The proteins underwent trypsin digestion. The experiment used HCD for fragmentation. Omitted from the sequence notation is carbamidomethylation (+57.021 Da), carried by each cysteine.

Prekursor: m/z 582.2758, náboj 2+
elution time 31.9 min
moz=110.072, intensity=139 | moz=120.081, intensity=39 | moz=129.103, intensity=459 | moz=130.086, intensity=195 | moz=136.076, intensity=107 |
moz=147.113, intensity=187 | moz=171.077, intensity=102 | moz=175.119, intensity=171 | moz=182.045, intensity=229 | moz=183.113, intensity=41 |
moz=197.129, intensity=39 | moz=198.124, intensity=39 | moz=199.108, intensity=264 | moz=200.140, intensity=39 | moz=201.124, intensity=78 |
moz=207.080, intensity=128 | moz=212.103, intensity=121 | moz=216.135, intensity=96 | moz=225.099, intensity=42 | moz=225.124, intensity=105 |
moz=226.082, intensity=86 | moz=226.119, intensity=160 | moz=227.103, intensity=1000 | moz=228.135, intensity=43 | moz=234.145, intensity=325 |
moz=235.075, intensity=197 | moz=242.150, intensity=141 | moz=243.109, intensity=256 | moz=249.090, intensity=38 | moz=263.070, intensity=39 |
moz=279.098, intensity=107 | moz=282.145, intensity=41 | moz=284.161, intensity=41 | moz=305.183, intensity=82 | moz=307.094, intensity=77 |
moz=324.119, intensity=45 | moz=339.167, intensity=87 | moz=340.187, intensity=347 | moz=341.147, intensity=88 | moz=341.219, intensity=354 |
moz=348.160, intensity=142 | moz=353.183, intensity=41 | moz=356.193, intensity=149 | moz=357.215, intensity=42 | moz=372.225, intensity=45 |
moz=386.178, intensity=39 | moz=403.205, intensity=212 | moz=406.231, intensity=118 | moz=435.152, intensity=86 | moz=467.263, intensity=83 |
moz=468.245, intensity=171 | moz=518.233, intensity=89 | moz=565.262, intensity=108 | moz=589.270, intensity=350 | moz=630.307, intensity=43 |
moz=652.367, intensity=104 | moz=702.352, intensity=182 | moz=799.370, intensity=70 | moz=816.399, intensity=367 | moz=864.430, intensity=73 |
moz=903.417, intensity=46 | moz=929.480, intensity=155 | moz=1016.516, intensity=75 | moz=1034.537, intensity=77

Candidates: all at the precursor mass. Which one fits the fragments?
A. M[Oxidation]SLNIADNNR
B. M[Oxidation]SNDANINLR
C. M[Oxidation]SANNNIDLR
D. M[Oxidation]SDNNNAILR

It is A, M[Oxidation]SLNIADNNR. The number of matched b and y ions is 10 for A, 4 for B, 4 for C and 4 for D.

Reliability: 99%
Fragment matches:
ion	m/z
y1	175.119
y3	403.205
y4	518.233
y5	589.270
y6	702.352
y7	816.399
y8	929.480
y9	1016.516
b2	235.075
b3	348.160
y3-NH3	386.178
y7-NH3	799.370
b2-CH4SO	171.077
b3-CH4SO	284.161
a2	207.080
int(LNI)	341.219